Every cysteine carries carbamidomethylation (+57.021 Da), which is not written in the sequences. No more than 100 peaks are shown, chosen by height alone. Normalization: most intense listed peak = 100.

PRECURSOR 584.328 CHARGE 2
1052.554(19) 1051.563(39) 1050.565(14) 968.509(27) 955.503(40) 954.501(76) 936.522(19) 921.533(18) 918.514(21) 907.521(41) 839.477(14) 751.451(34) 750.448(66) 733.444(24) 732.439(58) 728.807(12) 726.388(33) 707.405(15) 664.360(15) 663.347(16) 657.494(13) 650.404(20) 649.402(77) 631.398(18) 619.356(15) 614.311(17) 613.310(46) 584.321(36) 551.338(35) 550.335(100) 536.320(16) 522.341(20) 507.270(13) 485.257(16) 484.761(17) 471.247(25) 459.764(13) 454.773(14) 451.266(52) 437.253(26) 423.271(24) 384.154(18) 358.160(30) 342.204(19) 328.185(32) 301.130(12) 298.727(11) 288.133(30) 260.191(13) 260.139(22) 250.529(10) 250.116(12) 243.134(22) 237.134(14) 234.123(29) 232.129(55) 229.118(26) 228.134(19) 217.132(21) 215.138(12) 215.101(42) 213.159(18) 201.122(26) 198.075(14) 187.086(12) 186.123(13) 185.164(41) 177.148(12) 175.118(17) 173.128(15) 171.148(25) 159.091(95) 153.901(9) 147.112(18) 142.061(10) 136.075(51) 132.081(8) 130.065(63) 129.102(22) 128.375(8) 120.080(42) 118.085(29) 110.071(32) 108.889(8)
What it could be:
1) LSIHVVTWNV [firm]
Chemical formula: C55H86N14O14 | Intensity explained: 40% | Cleavages seen: 7 of 9 | From protein: Inositol polyphosphate 5-phosphatase K (INPP5K, Q9BT40) | Measured neutral mass: 1166.641 Da | Peptide ends: one end was not made by the enzyme
Matched peaks: 550.335 [b5], 159.091 [imm W], 649.402 [b6], 750.448 [b7], 732.439 [b7-H2O], 232.129 [y2], 451.266 [b4], 215.101 [y2-NH3], 551.338 [b5 M+1], 751.451 [b7 M+1], 110.071 [imm H], 118.085 [y1], 201.122 [b2], 733.444 [b7-H2O M+1], 423.271 [a4], 918.514 [b8-H2O], 650.404 [b6 M+1], 522.341 [a5], 936.522 [b8], 631.398 [b6-H2O], 173.128 [a2], 1050.565 [b9], 459.764 [b8-H2O^2]

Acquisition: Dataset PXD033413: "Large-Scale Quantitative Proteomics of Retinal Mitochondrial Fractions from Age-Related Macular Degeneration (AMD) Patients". The sample was sourced from Homo sapiens. Conditions of this sample: material: retinal pigment epithelium, organelle-enriched fraction; clinical group: early AMD (Minnesota Grading System stage 2). Digestion: trypsin. Spectra from Orbitrap Fusion Lumos.